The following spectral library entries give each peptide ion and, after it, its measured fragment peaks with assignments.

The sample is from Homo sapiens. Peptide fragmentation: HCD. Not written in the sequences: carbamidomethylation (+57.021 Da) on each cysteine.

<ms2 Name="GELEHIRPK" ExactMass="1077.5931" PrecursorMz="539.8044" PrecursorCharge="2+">
<m_z>110.072 110.413 113.814 117.923 118.028 129.102 141.066 159.077 163.418 166.724 187.072 187.144 202.912 215.139 242.112 243.135 244.166 260.125 300.155 325.706 381.224 382.724 400.265 420.195 446.772 454.221 513.350 521.240 557.263 566.260 597.453 613.281 622.287 628.295 650.408 651.419 654.132 750.125 779.457 833.852 835.440 892.534 894.396 1065.065 1105.523 1107.513</m_z>
<ab>0.17 0.05 0.04 0.05 0.04 0.10 0.06 0.18 0.06 0.06 0.55 0.14 0.07 0.10 0.10 0.08 0.09 0.10 0.18 0.35 0.11 0.12 0.29 0.08 0.35 0.09 0.46 0.12 0.17 0.13 0.08 0.13 0.38 0.33 1.00 0.12 0.08 0.09 0.58 0.11 0.14 0.12 0.12 0.10 0.98 0.11</ab>
<annotation>"Imm-H" "" "" "" "" "y1-H2O" "" "a2" "" "" "b2" "" "" "int. EL-CO" "" "int. EL" "y2" "" "b3" "y5++" "y6-H2O++" "" "y3" "" "y7++" "" "y4" "" "" "b5" "" "" "" "" "y5" "" "" "" "y6" "" "b7" "y7" "" "" "" ""</annotation>
</ms2>
ID confidence: very strong

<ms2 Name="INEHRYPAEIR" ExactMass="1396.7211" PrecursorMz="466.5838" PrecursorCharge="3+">
<m_z>110.072 120.081 129.102 136.076 158.093 175.119 183.113 211.108 228.134 247.144 265.118 271.176 288.203 292.165 293.113 293.170 314.150 342.145 350.693 359.240 364.940 385.187 390.687 393.207 394.199 403.197 413.182 417.252 421.208 422.927 423.211 428.886 452.754 460.906 488.283 506.310 512.770 521.284 537.253 538.263 556.276 576.799 577.297 584.272 585.340 585.805 590.798 603.325 621.338 625.314 625.804 631.319 634.314 642.826 648.310 650.336 681.287 699.298 700.386 748.399 754.364 883.406 887.478 997.449</m_z>
<ab>0.03 0.04 0.09 0.23 0.05 0.31 0.07 0.05 0.08 0.05 0.04 0.06 0.82 0.06 0.06 0.06 0.19 0.03 0.16 0.07 0.05 0.12 0.04 0.05 0.03 0.06 0.07 0.03 0.12 0.03 0.05 0.08 0.09 0.05 0.06 0.08 0.04 0.47 0.04 0.03 0.05 0.07 0.08 0.11 0.19 0.32 0.04 0.32 0.03 0.03 0.05 0.05 0.17 1.00 0.28 0.03 0.04 0.20 0.36 0.10 0.07 0.05 0.03 0.13</ab>
<annotation>"Imm-H" "" "" "Imm-Y" "y1-NH3" "y1" "" "b2-NH3" "b2" "" "" "y2-NH3" "y2" "" "" "y5++" "" "" "" "" "" "" "" "" "" "" "" "" "" "" "int. EHR" "y10+++" "y7++" "precursor-NH3+++" "y4" "" "y8-NH3++" "y8++" "int. NEHR" "" "" "y9-H2O++" "y9-NH3++" "" "y5" "y9++" "" "" "" "" "" "" "y10-NH3++" "y10++" "" "b5" "" "" "" "y6" "" "" "y7-NH3" ""</annotation>
</ms2>
ID confidence: strong

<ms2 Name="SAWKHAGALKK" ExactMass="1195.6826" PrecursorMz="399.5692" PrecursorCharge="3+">
<m_z>84.045 84.082 86.097 87.056 101.108 110.072 115.087 120.081 129.103 130.087 131.082 136.076 147.113 156.077 159.077 159.092 159.113 170.060 171.150 175.119 187.108 197.129 199.073 226.119 231.125 240.134 242.186 256.172 270.661 275.207 298.155 315.181 362.728 370.558 372.225 393.566 393.900 394.234 426.775 450.246 491.265 500.265 510.813 511.305 516.352 517.790 519.815 526.303 526.801 529.260 530.293 534.802 535.312 540.315 540.793 549.800 555.335 578.339 587.389 592.301 600.446 611.353 724.448 725.462</m_z>
<ab>0.07 0.85 0.13 0.06 0.03 0.17 0.04 0.03 1.00 0.22 0.51 0.10 0.27 0.07 0.16 0.17 0.15 0.04 0.06 0.05 0.11 0.04 0.04 0.07 0.06 0.03 0.05 0.03 0.04 0.05 0.08 0.06 0.07 0.06 0.18 0.04 0.05 0.11 0.05 0.03 0.03 0.07 0.04 0.03 0.09 0.03 0.14 0.08 0.10 0.05 0.03 0.05 0.06 0.07 0.07 0.11 0.05 0.05 0.06 0.06 0.03 0.07 0.14 0.04</ab>
<annotation>"" "Imm-K-NH3" "Imm-L/I" "" "Imm-K" "Imm-H" "" "" "y1-H2O" "y1-NH3" "a2" "" "y1" "" "b2" "Imm-W" "" "" "" "" "" "" "" "" "" "" "" "" "" "y2" "" "" "y7++" "y10+++" "" "precursor-H2O+++" "precursor-H2O+++ iso1" "" "y8++" "" "" "" "" "y9-NH3++" "y5" "" "y9++" "" "" "" "" "" "" "" "" "" "y10++" "" "y6" "b5-H2O" "" "" "y7" ""</annotation>
</ms2>
ID confidence: very strong